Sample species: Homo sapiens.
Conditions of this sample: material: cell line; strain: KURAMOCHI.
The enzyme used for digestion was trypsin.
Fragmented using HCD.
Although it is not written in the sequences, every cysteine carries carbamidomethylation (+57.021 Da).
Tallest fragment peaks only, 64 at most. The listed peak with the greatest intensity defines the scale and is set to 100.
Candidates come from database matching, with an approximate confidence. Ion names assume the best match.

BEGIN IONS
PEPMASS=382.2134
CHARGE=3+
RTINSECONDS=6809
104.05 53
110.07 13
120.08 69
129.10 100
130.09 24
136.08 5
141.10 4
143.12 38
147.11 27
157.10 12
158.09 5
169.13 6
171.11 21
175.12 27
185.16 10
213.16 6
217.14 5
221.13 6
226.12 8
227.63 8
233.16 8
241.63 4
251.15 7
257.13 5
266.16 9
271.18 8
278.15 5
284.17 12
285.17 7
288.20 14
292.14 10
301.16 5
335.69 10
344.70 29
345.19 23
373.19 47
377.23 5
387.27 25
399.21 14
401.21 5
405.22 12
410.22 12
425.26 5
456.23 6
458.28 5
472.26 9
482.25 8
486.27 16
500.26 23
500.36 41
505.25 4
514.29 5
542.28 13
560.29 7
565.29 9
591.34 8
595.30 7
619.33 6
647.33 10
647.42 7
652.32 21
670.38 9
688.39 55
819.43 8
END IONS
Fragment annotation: 147.11 = y(1)+; 284.17 = y(2)+; 591.34 = y(5)+; 688.39 = y(6)+; 344.70 = y(6)++; 819.43 = y(7)+; 410.22 = y(7)++; 129.10 = y(1)-H2O+; 130.09 = y(1)-NH3+; 266.16 = y(2)-H2O+; 292.14 = int PGH; 405.22 = int PGHI; 542.28 = int PGHIH; 104.05 = imm M; 110.07 = imm H
ID: (+42.01)-IGIMPGHIHK (90%)
Theoretical neutral mass: 1143.6223 Da
Share of listed intensity explained: 38%
Backbone bonds with an ion: 5 of 9
Protein: Succinate--CoA ligase [ADP/GDP-forming] subunit alpha, mitochondrial (SUCLG1, P53597)
Measured neutral mass: 1143.618 Da
Order not shown by the fragments: I1-I3, G6-I8